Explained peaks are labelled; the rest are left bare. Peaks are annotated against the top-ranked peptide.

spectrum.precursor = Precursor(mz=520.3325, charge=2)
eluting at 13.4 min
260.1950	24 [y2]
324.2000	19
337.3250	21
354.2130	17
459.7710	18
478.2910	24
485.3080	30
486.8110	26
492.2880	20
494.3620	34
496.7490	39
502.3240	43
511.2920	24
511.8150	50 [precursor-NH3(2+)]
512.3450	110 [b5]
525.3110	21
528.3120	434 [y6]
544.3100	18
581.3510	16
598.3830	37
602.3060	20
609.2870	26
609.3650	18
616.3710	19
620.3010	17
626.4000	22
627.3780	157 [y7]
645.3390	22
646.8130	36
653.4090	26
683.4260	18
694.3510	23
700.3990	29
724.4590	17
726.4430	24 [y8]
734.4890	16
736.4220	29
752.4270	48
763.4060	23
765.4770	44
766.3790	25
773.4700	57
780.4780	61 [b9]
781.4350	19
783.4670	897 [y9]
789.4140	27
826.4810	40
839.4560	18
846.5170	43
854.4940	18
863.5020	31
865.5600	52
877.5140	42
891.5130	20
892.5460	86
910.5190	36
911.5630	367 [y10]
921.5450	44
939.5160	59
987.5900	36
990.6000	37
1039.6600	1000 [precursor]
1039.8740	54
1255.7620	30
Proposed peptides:
#1 KKGVVPGGGLK (prob. 99%)
PTMs: none | Chemical formula: C47H86N14O12 | Matched intensity: 66% | Backbone bonds with an ion: 6 of 10 | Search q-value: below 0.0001 | From protein: Eukaryotic translation initiation factor 3 subunit J (EIF3J, O75822) | Measured neutral mass: 1038.650 Da | Stretches of unproven order: P6-G9, L10-K11

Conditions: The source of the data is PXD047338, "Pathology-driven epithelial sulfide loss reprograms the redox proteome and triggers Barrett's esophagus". Species: Homo sapiens. Recorded for this sample: material: esophageal biopsy. Protease used: trypsin. The measurements were made on timsTOF Pro 2.